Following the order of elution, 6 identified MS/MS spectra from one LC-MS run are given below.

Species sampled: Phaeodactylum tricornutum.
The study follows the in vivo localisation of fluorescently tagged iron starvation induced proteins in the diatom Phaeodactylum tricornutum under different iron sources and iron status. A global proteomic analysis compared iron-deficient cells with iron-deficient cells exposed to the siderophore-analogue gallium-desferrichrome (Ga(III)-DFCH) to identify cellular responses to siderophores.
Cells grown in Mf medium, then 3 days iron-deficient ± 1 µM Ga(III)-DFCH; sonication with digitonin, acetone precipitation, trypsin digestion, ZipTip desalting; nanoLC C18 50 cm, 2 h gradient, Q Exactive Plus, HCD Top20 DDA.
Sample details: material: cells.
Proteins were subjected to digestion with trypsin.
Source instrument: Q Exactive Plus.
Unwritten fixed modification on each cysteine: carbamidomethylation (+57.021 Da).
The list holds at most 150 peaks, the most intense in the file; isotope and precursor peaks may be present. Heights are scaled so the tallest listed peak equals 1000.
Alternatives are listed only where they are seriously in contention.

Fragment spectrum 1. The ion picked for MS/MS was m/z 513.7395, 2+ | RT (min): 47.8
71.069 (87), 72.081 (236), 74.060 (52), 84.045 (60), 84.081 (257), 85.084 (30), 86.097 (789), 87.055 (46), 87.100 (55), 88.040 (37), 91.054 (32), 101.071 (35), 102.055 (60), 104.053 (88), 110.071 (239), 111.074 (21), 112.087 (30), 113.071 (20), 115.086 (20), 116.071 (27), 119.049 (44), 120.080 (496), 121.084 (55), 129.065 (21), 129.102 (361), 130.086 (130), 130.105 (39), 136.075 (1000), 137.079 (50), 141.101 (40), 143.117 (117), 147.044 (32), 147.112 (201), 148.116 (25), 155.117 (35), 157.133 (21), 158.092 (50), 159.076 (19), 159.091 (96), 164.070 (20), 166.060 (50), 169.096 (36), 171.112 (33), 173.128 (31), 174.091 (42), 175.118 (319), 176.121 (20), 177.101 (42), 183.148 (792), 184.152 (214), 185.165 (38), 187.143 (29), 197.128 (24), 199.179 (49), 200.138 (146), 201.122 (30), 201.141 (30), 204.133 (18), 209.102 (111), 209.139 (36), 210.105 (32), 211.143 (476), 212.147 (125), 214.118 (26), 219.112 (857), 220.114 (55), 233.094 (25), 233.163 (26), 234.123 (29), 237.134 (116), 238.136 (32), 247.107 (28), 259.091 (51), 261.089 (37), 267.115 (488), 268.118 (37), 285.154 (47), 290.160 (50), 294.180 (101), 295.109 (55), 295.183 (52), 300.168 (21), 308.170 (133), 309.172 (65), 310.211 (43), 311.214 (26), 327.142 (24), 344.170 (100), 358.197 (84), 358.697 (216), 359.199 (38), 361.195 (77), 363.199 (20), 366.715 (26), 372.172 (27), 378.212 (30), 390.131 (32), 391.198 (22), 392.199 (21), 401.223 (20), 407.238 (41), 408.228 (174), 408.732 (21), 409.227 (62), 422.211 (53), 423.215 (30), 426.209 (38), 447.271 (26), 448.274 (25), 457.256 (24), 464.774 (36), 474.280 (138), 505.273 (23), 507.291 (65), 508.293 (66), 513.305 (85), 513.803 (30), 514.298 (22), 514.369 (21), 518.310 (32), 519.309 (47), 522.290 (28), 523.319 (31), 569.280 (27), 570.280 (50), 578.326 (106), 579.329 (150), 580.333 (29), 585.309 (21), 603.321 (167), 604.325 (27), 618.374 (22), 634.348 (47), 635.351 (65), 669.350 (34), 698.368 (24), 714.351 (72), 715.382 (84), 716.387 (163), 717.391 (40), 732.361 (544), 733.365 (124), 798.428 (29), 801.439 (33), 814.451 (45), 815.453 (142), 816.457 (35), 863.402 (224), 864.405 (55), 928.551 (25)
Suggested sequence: YMEELWR
ID confidence: 99%
Elemental formula: C47H67N11O13S
Monoisotopic mass: 1025.4641 Da
Error: +0.4 ppm
Explained intensity: 33%
Taxon: Phaeodactylum tricornutum
Ion assignments: 136.08 (imm(Y)), 86.10 (imm(L/I)), 732.36 (y5), 267.12 (a2), 175.12 (y1), 863.40 (y6), 603.32 (y4), 474.28 (y3), 733.37 (y5 isotope), 344.17 (y2-NH3), 159.09 (imm(W)), 104.05 (imm(M)), 361.20 (y2), 714.35 (y5-H2O), 84.05 (imm(E-H2O)), 102.06 (imm(E)), 864.41 (y6 isotope), 87.10 (imm(L/I) isotope), 295.11 (b2), 137.08 (imm(Y) isotope), 158.09 (y1-NH3), 268.12 (a2 isotope), 390.13 (internal MEE), 112.09 (imm(R-NH3)), 604.33 (y4 isotope), 372.17 (internal EEL), 457.26 (y3-NH3), 585.31 (y4-H2O), 176.12 (y1 isotope)

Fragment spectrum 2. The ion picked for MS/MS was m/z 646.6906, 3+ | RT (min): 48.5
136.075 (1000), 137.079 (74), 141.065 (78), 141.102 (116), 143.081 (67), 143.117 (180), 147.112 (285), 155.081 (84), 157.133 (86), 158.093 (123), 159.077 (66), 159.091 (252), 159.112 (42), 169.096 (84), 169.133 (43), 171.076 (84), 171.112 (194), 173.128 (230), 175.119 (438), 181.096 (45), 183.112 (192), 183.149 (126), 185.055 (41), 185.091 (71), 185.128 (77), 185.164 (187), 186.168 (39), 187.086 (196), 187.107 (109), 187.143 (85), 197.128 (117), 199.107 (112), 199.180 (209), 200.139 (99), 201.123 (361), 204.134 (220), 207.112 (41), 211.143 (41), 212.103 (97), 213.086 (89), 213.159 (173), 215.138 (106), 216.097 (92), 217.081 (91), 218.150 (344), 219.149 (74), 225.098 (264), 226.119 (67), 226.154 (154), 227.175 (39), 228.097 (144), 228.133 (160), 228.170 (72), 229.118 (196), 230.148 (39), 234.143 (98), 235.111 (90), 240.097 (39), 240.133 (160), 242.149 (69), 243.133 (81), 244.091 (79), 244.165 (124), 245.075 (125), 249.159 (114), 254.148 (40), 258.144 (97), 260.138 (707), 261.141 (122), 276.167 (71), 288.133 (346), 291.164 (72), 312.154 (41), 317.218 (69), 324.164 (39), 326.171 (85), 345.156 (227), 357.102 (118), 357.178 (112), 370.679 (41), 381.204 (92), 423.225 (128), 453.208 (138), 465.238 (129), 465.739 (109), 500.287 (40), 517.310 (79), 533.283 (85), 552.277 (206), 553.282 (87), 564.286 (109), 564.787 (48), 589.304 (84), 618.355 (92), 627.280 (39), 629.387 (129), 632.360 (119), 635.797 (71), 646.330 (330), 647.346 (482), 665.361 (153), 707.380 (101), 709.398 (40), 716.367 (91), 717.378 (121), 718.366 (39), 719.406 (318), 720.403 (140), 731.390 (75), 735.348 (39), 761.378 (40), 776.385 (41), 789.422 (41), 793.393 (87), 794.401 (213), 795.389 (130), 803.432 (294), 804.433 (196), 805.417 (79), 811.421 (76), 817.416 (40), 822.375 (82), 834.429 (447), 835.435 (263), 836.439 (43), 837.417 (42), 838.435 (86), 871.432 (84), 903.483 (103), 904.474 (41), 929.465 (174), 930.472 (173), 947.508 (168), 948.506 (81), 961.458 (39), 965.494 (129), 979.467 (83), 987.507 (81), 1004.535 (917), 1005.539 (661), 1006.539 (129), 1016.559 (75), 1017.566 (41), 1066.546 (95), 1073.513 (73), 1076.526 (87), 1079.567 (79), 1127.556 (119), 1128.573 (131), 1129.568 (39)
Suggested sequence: HSVEVLEKLNELETVKA
ID confidence: 90%
Elemental formula: C85H144N22O29
Monoisotopic mass: 1937.0470 Da
Error: +1.6 ppm
Explained intensity: 11%
Taxon: Phaeodactylum tricornutum
Ion assignments: 201.12 (y2-NH3), 218.15 (y2), 225.10 (b2), 794.40 (b7), 552.28 (b5), 665.36 (b6), 453.21 (b4), 903.48 (y8), 200.14 (y2-H2O), 553.28 (b5 isotope), 811.42 (b14^2), 1016.56 (y9), 317.22 (y3), 159.11 (y3^2), 776.39 (b7-H2O), 1017.57 (y9 isotope), 324.16 (b3)

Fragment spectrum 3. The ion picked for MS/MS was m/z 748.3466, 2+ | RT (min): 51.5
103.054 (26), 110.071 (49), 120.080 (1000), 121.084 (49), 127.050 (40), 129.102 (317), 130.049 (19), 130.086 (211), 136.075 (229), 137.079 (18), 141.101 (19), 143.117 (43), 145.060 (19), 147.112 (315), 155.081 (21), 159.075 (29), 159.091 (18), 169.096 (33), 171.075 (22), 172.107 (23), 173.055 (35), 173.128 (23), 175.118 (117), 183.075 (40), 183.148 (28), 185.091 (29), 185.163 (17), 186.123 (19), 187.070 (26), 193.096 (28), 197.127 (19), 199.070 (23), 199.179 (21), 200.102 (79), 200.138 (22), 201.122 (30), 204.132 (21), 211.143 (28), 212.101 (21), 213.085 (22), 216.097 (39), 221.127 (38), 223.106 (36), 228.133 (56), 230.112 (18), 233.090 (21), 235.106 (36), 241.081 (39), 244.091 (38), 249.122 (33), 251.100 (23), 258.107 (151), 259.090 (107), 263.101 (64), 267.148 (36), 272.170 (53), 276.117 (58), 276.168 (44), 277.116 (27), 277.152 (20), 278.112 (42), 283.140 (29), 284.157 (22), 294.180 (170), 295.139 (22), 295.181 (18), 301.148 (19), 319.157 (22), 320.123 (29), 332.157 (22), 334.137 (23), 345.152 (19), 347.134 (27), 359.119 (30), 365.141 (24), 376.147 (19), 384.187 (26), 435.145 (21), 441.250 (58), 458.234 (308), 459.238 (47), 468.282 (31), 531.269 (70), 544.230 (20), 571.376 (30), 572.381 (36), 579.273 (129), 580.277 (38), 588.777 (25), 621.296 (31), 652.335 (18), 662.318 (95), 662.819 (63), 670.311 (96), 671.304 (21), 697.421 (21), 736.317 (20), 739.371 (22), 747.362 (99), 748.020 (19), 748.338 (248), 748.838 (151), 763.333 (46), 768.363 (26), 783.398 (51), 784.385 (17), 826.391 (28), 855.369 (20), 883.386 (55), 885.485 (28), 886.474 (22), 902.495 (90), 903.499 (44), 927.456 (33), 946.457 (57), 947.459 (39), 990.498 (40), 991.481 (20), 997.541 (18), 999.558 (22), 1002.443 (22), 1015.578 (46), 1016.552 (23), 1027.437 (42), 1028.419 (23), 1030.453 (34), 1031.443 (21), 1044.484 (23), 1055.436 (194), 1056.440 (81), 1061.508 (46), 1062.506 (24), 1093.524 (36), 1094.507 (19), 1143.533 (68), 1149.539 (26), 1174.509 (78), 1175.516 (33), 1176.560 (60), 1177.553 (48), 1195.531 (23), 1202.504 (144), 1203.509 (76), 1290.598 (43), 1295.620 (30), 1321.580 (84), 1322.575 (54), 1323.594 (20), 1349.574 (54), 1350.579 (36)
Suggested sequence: GDFDATRYEFFK
ID confidence: 99%
Elemental formula: C70H94N16O21
Monoisotopic mass: 1494.6779 Da
Error: +0.5 ppm
Explained intensity: 53%
Taxon: Phaeodactylum tricornutum
Ion assignments: 120.08 (imm(F)), 129.10 (y1-H2O), 147.11 (y1), 748.34 (parent^2), 136.08 (imm(Y)), 130.09 (y1-NH3), 1055.44 (b9), 294.18 (y2), 748.84 (parent^2 isotope), 1202.50 (b10), 662.32 (y10^2), 1321.58 (a11), 1056.44 (b9 isotope), 1174.51 (a10), 1203.51 (b10 isotope), 531.27 (y8^2), 263.10 (internal DF), 662.82 (y10^2 isotope), 1176.56 (y9), 441.25 (y3), 1322.58 (a11 isotope), 1349.57 (b11), 121.08 (imm(F) isotope), 1177.55 (y9 isotope), 763.33 (b7), 276.17 (y2-H2O), 1027.44 (a9), 990.50 (y7), 1350.58 (b11 isotope), 235.11 (internal DF-CO), 173.06 (b2), 1175.52 (a10 isotope), 249.12 (internal EF-CO), 320.12 (b3), 159.08 (internal DA-CO), 277.12 (internal EF), 187.07 (internal DA), 334.14 (internal FDA), 435.15 (b4), 277.15 (y2-NH3), 145.06 (a2), 137.08 (imm(Y) isotope), 295.18 (y2 isotope)

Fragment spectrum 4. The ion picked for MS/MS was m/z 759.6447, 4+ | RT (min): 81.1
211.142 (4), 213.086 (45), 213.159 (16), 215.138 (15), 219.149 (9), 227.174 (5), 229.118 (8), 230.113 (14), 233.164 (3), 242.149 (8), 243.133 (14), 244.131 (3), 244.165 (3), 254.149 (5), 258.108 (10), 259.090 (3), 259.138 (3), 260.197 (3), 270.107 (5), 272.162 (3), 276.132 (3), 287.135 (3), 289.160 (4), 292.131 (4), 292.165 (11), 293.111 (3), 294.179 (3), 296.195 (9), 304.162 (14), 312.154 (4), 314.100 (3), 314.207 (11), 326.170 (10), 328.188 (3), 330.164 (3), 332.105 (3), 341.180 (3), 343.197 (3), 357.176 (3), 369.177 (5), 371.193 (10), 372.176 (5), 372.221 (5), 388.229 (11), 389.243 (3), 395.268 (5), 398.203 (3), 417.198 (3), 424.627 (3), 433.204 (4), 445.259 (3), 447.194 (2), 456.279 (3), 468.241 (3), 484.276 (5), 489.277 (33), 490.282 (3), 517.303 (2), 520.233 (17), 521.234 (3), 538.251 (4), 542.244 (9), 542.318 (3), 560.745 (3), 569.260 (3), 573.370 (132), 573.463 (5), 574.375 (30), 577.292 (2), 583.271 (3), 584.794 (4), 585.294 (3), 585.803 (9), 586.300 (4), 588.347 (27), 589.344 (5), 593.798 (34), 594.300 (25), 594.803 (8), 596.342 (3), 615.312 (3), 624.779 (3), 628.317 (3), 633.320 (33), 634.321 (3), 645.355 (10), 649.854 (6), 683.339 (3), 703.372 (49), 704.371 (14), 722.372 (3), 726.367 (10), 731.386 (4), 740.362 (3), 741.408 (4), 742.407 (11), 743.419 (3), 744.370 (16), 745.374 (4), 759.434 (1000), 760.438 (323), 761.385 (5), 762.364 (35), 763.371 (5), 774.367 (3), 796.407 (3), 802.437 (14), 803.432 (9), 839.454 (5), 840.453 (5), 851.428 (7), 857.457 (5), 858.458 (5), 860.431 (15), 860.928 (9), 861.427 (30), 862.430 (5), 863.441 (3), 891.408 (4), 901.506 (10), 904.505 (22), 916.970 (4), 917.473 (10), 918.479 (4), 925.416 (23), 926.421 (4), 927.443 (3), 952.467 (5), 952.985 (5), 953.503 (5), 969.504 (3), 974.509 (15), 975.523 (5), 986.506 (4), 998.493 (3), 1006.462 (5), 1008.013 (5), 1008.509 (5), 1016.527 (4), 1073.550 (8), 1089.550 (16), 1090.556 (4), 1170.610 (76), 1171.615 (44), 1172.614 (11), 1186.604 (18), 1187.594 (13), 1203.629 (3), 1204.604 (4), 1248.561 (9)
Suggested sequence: VITVESDLFQALEEYKPGDVVDVTVNR
ID confidence: 99%
Elemental formula: C135H215N33O46
Monoisotopic mass: 3034.5499 Da
Error: -0.1 ppm
Explained intensity: 20%
Taxon: Phaeodactylum tricornutum
Ion assignments: 1170.61 (y11), 703.37 (y6), 1171.62 (y11 isotope), 489.28 (y4), 588.35 (y5), 1186.60 (b11-NH3), 744.37 (b7), 213.16 (b2), 860.43 (y15^2), 704.37 (y6 isotope), 802.44 (y7), 388.23 (y3), 314.21 (b3), 1172.61 (y11 2nd isotope), 371.19 (internal GDVV), 901.51 (y8), 726.37 (b7-H2O), 296.20 (b3-H2O), 860.93 (y15^2 isotope), 585.80 (y11^2), 1073.55 (y10), 851.43 (y15-H2O^2), 649.85 (y12^2), 369.18 (internal PGDV), 857.46 (b8), 839.45 (b8-H2O), 1008.51 (y18-NH3^2 isotope), 270.11 (internal PGD), 372.18 (internal LEE), 1008.01 (y18-NH3^2), 840.45 (b8-H2O isotope), 858.46 (b8 isotope), 395.27 (b4-H2O), 745.37 (b7 isotope), 986.51 (b9-H2O), 312.15 (internal TVE-H2O), 916.97 (y16^2), 1016.53 (y9), 586.30 (y11^2 isotope), 731.39 (y13^2), 289.16 (y2), 330.16 (internal TVE), 1203.63 (b11), 583.27 (internal PGDVVD), 542.32 (b5), 398.20 (internal KPGD), 722.37 (y13-H2O^2), 417.20 (internal TVES), 490.28 (y4 isotope), 314.10 (internal ESD-H2O), 468.24 (internal PGDVV), 332.11 (internal ESD), 577.29 (y11-NH3^2)

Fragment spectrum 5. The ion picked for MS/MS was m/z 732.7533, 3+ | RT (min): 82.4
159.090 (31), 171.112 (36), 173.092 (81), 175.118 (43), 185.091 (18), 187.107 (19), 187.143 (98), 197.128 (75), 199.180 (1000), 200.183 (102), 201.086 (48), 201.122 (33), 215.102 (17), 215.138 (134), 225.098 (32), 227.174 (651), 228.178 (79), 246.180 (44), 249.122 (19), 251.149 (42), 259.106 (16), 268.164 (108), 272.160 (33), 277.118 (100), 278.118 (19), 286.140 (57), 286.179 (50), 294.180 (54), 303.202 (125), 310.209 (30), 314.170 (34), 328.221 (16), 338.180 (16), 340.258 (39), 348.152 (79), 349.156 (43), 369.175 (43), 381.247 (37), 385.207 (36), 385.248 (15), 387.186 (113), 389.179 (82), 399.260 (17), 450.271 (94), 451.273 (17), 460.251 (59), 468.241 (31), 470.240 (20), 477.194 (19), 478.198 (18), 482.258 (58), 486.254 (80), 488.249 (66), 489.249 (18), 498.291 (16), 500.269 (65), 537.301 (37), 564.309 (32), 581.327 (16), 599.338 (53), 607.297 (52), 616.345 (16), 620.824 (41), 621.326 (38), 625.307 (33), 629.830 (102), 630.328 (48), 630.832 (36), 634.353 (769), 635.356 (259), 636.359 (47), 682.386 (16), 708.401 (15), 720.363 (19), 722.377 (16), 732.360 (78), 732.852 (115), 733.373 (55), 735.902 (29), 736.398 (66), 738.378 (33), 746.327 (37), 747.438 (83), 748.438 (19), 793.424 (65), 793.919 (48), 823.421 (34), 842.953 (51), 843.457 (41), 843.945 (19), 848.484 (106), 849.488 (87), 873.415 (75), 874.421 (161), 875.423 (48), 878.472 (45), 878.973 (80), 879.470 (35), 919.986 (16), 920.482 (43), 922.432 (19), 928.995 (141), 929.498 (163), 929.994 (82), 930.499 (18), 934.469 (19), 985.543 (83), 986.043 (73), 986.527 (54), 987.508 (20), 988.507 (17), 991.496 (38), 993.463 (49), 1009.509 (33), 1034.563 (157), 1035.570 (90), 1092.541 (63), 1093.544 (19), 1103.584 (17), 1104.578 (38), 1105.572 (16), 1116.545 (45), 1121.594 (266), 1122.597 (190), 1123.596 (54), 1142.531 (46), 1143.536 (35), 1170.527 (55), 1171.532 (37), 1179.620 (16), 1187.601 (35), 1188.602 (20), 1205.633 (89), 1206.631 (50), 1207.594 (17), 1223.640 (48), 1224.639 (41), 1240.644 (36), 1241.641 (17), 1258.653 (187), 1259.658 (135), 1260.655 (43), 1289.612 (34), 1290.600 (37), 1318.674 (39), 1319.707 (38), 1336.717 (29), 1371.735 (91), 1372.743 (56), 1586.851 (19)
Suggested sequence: LLITAVDVLHSWTIPSFGVK
ID confidence: 99%
Elemental formula: C105H166N24O27
Monoisotopic mass: 2195.2354 Da
Error: +1.2 ppm
Explained intensity: 71%
Taxon: Phaeodactylum tricornutum
Ion assignments: 199.18 (a2), 634.35 (y6), 227.17 (b2), 1121.59 (y10), 635.36 (y6 isotope), 1122.60 (y10 isotope), 1258.65 (y11), 929.50 (y17^2 isotope), 1034.56 (y9), 929.00 (y17^2), 1259.66 (y11 isotope), 215.14 (internal IT), 303.20 (y3), 387.19 (internal TAVD), 848.48 (y8), 200.18 (a2 isotope), 629.83 (y11^2), 187.14 (internal IT-CO), 450.27 (y4), 1371.74 (y12), 1035.57 (y9 isotope), 849.49 (y8 isotope), 747.44 (y7), 985.54 (y18^2), 389.18 (internal PSFG), 929.99 (y17^2 2nd isotope), 173.09 (internal TA), 878.97 (y16^2 isotope), 228.18 (b2 isotope), 197.13 (internal IT-H2O), 986.04 (y18^2 isotope), 488.25 (internal SWTI), 793.42 (y14^2), 286.14 (internal AVD), 1372.74 (y12 isotope), 1123.60 (y10 2nd isotope), 842.95 (y15^2), 286.18 (y3-NH3), 793.92 (y14^2 isotope), 630.33 (y11^2 isotope), 636.36 (y6 2nd isotope), 878.47 (y16^2), 246.18 (y2), 1260.66 (y11 2nd isotope), 920.48 (y17-NH3^2), 251.15 (internal LH), 843.46 (y15^2 isotope), 620.82 (y11-H2O^2), 340.26 (b3), 1104.58 (y10-NH3), 621.33 (y11-H2O^2 isotope), 537.30 (y5), 171.11 (internal AV), 1240.64 (y11-H2O), 630.83 (y11^2 2nd isotope), 385.21 (internal AVDV), 879.47 (y16^2 2nd isotope), 314.17 (internal VDV), 272.16 (internal TAV), 225.10 (internal HS), 159.09 (imm(W)), 310.21 (internal LIT-H2O), 735.90 (y13^2), 187.11 (internal VD-CO), 748.44 (y7 isotope), 930.50 (y17^2 3rd isotope), 185.09 (internal PS), 489.25 (internal SWTI isotope), 451.27 (y4 isotope), 215.10 (internal VD), 399.26 (internal LITA), 1241.64 (y11-H2O isotope), 1103.58 (y10-H2O), 1105.57 (y10-NH3 isotope), 328.22 (internal LIT), 616.35 (y6-H2O), 338.18 (internal LHS), 919.99 (y17-H2O^2)

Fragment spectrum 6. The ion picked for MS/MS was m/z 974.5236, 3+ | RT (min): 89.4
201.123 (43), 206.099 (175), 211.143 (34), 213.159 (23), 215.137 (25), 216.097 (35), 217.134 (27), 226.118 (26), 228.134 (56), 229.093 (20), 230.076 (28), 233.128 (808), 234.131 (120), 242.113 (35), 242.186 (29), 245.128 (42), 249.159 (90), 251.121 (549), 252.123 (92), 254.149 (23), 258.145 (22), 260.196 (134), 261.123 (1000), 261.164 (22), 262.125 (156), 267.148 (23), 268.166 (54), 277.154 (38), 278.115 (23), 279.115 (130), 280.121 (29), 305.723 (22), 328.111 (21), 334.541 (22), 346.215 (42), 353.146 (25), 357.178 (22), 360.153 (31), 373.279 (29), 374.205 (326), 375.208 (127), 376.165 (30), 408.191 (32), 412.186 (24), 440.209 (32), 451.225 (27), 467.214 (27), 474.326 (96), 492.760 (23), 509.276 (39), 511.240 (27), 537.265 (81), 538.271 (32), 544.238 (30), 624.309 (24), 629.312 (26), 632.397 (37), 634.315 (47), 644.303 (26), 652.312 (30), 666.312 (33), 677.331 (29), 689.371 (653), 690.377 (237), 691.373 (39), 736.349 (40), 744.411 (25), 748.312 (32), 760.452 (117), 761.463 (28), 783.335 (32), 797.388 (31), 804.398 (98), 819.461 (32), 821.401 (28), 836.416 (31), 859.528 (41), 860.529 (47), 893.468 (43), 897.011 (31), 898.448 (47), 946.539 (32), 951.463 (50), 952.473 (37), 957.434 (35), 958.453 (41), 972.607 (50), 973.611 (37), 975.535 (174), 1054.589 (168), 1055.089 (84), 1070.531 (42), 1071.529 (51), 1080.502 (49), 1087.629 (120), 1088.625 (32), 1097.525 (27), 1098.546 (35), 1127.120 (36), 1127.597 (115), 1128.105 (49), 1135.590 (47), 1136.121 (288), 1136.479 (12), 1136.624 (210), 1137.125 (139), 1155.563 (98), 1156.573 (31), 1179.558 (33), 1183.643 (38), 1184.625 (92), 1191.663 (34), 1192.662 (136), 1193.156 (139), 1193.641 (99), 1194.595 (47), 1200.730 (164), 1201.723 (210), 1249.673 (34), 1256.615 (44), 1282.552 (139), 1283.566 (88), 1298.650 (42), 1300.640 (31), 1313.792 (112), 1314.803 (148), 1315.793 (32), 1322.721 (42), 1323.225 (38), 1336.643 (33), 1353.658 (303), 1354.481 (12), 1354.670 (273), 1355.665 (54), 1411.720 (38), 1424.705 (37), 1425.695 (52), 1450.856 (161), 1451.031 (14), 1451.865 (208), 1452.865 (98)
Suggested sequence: MFPYIYSEVNNIHILDLVQSATLLK
ID confidence: 99%
Elemental formula: C136H213N31O38S
Monoisotopic mass: 2920.5409 Da
Error: +2.8 ppm
Explained intensity: 24%
Taxon: Phaeodactylum tricornutum
Ion assignments: 251.12 (a2), 374.21 (internal PYI), 1451.87 (y13 isotope), 1450.86 (y13), 1314.80 (y12 isotope), 260.20 (y2), 279.12 (b2), 375.21 (internal PYI isotope), 1087.63 (y10), 760.45 (y7), 1313.79 (y12), 1452.87 (y13 2nd isotope), 474.33 (y4), 252.12 (a2 isotope), 537.27 (internal PYIY), 972.61 (y9), 859.53 (y8), 1183.64 (y21-NH3^2), 973.61 (y9 isotope), 632.40 (y6), 538.27 (internal PYIY isotope), 1088.63 (y10 isotope), 408.19 (internal FPY), 376.17 (b3), 652.31 (b5), 373.28 (y3), 280.12 (b2 isotope), 242.19 (y2-H2O)